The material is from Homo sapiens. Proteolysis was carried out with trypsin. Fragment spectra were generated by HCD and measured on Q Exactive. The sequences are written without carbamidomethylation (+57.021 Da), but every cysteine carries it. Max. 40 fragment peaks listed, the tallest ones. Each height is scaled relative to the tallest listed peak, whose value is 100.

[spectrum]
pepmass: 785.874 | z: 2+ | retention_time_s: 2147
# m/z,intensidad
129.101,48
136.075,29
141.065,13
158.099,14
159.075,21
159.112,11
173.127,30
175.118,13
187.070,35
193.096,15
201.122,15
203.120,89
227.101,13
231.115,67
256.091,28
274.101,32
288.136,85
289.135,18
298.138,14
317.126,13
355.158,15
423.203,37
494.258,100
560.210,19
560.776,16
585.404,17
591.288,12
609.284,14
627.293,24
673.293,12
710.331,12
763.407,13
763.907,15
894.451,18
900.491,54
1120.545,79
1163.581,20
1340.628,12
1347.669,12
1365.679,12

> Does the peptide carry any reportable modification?
Modifications to report: none.

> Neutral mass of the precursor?
Applying (m/z − 1.00728) × 2 yields 1569.733 Da.

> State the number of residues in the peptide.
It has 14 residues.

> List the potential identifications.
1. MVGYPEALTDPSYK: near certain, 99%

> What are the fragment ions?
y4 (494.258), y5 +D (609.284), y6 +T (710.331), y8 +AL (894.451), y10 +PE (1120.545), y10++ (560.776), y12 +GY (1340.628), b2 +MV (231.115), b3 +G (288.136), y1-H2O (129.101), a2 (203.120), internal PE (227.101), internal PEA (298.138), internal PEALTD (627.293), immonium Y (136.075)

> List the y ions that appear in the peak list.
y4, y5, y6, y8, y10 and y12.

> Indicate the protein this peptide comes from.
Multifunctional protein CAD (CAD, P27708), residues 33 to 46.

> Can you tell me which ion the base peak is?
The identity of the m/z 494.258 peak is y4: the last 4 residues (PSYK), charge 1+.